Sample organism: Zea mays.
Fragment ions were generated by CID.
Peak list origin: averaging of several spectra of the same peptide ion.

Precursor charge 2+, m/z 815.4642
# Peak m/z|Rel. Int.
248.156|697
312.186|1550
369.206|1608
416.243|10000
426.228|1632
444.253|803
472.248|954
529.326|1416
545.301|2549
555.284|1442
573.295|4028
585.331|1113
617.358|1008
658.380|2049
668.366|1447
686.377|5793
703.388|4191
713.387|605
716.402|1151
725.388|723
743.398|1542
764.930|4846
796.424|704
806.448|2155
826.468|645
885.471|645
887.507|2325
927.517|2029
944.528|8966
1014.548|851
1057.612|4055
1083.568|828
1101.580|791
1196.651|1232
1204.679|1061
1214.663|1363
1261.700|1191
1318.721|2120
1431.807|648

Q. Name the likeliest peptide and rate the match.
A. TPLGGFLGALSSLPATK
Reliability: 0.99

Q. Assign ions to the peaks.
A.
ion	m/z
y4	416.24
y10	944.53
b7	686.38
y16²⁺	764.93
y7	703.39
y11	1057.61
b6	573.30
a6	545.30
y9	887.51
precursor-H2O²⁺	806.45
y14	1318.72
a7	658.38
b10	927.52
b5	426.23
b4	369.21
b3	312.19
b8	743.40
b7-H2O	668.37
b6-H2O	555.28
y5	529.33
b13	1214.66
b13-H2O	1196.65
y13	1261.70
y15²⁺	716.40
internal-PLGGFL	585.33
y12	1204.68
internal-PLGGF	472.25
b11	1014.55
b12-H2O	1083.57
y9²⁺	444.25
b12	1101.58
b8-H2O	725.39
b9-H2O	796.42
y2	248.16
y15	1431.81

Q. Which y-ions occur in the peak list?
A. y2, y4, y5, y7, y9, y10, y11, y12, y13, y14, y15 and y16.

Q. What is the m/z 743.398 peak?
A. m/z: 743.398 | Ion: b8 | Description: the first 8 residues (TPLGGFLG), charge 1+

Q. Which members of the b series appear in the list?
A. b3, b4, b5, b6, b7, b8, b10, b11, b12 and b13.